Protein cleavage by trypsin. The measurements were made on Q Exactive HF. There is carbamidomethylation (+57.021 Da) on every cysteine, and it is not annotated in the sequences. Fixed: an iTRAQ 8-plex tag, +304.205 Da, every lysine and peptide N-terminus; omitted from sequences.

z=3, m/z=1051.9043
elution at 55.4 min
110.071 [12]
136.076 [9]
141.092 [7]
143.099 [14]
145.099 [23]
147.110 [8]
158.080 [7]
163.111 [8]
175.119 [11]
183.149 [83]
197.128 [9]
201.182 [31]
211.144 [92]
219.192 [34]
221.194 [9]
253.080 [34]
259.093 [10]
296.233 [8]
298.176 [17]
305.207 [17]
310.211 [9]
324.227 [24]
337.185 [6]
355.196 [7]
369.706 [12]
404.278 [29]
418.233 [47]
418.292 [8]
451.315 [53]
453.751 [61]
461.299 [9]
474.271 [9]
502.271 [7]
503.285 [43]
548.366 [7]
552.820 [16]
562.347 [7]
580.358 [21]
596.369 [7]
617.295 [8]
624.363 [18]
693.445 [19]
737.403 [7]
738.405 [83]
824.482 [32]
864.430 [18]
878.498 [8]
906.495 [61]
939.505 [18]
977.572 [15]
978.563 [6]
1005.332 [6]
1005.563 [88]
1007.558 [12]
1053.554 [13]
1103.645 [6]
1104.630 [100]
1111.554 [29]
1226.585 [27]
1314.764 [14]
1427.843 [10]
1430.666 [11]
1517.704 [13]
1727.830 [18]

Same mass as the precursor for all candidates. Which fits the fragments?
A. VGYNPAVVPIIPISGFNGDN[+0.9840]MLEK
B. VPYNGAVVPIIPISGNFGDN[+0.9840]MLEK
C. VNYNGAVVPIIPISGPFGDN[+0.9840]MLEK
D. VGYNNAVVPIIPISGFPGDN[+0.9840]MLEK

Choose A, VGYNPAVVPIIPISGFNGDN[+0.9840]MLEK. How many b and y ions match? 15 for A, 12 for B, 7 for C and 10 for D.

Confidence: almost certain
Fragment ions:
m/z 136.076: Y immonium
m/z 183.149: internal PI-CO
m/z 197.128: internal VP
m/z 211.144: internal PI
m/z 298.176: internal PIS
m/z 310.211: internal VPI
m/z 324.227: internal PII
m/z 355.196: internal PISG
m/z 404.278: b1
m/z 451.315: y1
m/z 461.299: b2
m/z 562.347: y2-H2O
m/z 580.358: y2
m/z 596.369: a3
m/z 624.363: b3
m/z 693.445: y3
m/z 738.405: b4
m/z 824.482: y4
m/z 878.498: a6
m/z 906.495: b6
m/z 939.505: y5
m/z 977.572: a7
m/z 1005.563: b7
m/z 1104.630: b8
m/z 1111.554: y7
m/z 1314.764: b10
m/z 1427.843: b11